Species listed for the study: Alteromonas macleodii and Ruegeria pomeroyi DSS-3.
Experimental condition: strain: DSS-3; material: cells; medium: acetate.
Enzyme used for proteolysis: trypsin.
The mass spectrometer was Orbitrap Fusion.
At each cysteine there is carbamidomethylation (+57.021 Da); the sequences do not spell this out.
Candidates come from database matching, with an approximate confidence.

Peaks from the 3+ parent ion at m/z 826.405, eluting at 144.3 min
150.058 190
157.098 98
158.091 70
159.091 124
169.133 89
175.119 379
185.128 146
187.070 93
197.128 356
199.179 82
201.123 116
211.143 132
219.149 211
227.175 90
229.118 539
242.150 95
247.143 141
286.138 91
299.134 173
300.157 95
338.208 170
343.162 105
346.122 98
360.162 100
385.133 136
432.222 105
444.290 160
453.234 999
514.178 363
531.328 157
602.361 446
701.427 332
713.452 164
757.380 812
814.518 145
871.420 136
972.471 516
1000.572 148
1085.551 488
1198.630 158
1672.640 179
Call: (pyro)-QILDMFSPSNYLLTNPEVQER
Assignment confidence: fairly high, 90%
Formula: C110H169N27O36S | Bonds covered: 9 of 20 | Protein match: Poly(3-hydroxyalkanoate) polymerase family protein (SPO0112, Q5LWS0) | Location: 180-200
Explained peaks:
150.058 190 ?
157.098 98 ?
158.091 70 y1-NH3
159.091 124 ?
169.133 89 ?
175.119 379 y1
185.128 146 ?
187.070 93 ?
197.128 356 a2
199.179 82 int(IL-CO)
201.123 116 int(LD-CO)
211.143 132 ?
219.149 211 ?
227.175 90 int(IL)
229.118 539 int(LD)
242.150 95 ?
247.143 141 ?
286.138 91 ?
299.134 173 int(PSN)
300.157 95 ?
338.208 170 b3
343.162 105 ?
346.122 98 ?
360.162 100 ?
385.133 136 ?
432.222 105 y3
444.290 160 ?
453.234 999 b4
514.178 363 ?
531.328 157 ?
602.361 446 ?
701.427 332 ?
713.452 164 ?
757.380 812 y6
814.518 145 ?
871.420 136 y7
972.471 516 y8
1000.572 148 ?
1085.551 488 y9
1198.630 158 y10
1672.640 179 ?
Probable co-eluting peptide: FVEAGKLDGAAAITEDALVASGLVR, 3+, precursor 825.12. Ions: b2 at 247.143, y4 at 444.290, y6 at 602.361, y7 at 701.427, y10 at 1000.572